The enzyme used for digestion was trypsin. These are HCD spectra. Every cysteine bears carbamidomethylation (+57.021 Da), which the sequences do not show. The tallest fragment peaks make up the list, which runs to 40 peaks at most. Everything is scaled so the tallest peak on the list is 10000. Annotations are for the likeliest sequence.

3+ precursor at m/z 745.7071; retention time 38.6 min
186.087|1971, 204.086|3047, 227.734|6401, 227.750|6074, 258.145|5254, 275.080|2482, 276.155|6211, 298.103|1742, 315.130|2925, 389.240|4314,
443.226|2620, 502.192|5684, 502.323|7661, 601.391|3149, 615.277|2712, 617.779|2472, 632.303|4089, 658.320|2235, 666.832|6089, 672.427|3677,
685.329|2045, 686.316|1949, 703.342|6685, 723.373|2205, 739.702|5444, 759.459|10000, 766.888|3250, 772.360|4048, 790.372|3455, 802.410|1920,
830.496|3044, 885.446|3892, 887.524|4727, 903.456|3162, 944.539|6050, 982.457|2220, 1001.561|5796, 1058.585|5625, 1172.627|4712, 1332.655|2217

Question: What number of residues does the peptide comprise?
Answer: Its length is 23 residues.

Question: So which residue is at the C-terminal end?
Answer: Lysine (K).

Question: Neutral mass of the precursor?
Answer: Take the m/z, subtract 1.00728, multiply what remains by 3, and you get 2234.099 Da.

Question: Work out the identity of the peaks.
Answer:
mz,ion
276.16,y2 +EK
389.24,y3 +I
502.32,y4 +L
601.39,y5 +V
672.43,y6 +A
759.46,y7 +S
830.50,y8 +A
887.52,y9 +G
944.54,y10 +G
1001.56,y11 +G
1058.59,y12 +G
1172.63,y13 +N
1332.66,y14 +C
666.83,y14++
723.37,y15++ +I
766.89,y16++ +S
802.41,y17++ +A
186.09,b2 +QG
315.13,b3 +E
632.30,b6 +FGL
703.34,b7 +A
790.37,b8 +S
903.46,b9 +I
258.15,y2-H2O
658.32,y14-NH3++
298.10,b3-NH3
502.19,b5-NH3
615.28,b6-NH3
685.33,b7-H2O
686.32,b7-NH3
772.36,b8-H2O
885.45,b9-H2O
739.70,parent-H2O+++
275.08,int(CN)

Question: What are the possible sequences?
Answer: QGEFGLASICNGGGGASAVLIEK (99%)

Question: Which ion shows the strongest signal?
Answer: The ion y7 gives the peak at m/z 759.459; it corresponds to the last 7 residues (SAVLIEK), charge 1+.